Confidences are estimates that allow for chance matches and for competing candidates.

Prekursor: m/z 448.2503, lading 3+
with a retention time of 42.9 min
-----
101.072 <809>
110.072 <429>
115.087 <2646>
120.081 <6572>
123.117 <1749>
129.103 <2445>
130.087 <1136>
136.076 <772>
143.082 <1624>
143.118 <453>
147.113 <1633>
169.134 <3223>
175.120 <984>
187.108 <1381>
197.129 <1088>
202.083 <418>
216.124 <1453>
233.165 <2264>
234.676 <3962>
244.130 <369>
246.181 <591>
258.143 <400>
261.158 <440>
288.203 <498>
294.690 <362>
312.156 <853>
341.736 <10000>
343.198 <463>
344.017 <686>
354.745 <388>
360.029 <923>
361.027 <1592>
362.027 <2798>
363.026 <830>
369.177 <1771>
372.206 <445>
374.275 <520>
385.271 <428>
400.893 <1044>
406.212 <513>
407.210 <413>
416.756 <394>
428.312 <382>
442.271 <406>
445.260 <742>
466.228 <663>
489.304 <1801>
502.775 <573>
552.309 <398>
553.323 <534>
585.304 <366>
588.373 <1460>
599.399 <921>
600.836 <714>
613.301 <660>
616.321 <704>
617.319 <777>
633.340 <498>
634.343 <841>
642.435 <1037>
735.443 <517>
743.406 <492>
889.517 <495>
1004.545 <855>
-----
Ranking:
1) AAPVDGPFVDKVK [0.99]
Molecular formula: C62H99N15O18
Monoisotopic mass: 1341.7293 Da
Mass error: -0.1 ppm
Share of listed intensity explained: 40%
Bond coverage: 11 of 12
From protein: Transmembrane emp24 domain-containing protein 10 (Esi_0120_0045, D7FIG8)
Position in protein: 52-64
Organism: Ectocarpus siliculosus
Precursor neutral mass: 1341.729 Da
Residues the ladder does not order: none
Fragment assignments:
  120.081 Imm-F
  115.087 a2
  129.103 y1-18
  489.304 y4
  369.177 internal-PVDG
  147.113 y1
  143.082 b2
  588.373 y5
  130.087 y1-17
  400.893 y11^3+
  1004.545 y9
  312.156 internal-PVD
  445.260 y8^2+
  600.836 y11^2+
  466.228 internal-PVDGP
  613.301 internal-PVDGPF
  246.181 y2
  502.775 y9^2+
  374.275 y3
  735.443 y6
  889.517 y8
  343.198 internal-VDK
  552.309 y10^2+
  416.756 y7^2+
  294.690 y5^2+

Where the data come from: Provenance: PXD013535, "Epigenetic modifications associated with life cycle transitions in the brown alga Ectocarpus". Sample origin: Ectocarpus siliculosus. Conditions of this sample: strain: Ec32; material: histones from isolated nuclei; extract: acid-extracted histones, SDS-PAGE gel band, protease digest. Digested with trypsin. MS2 spectra: HCD, acquired on Q Exactive HF-X.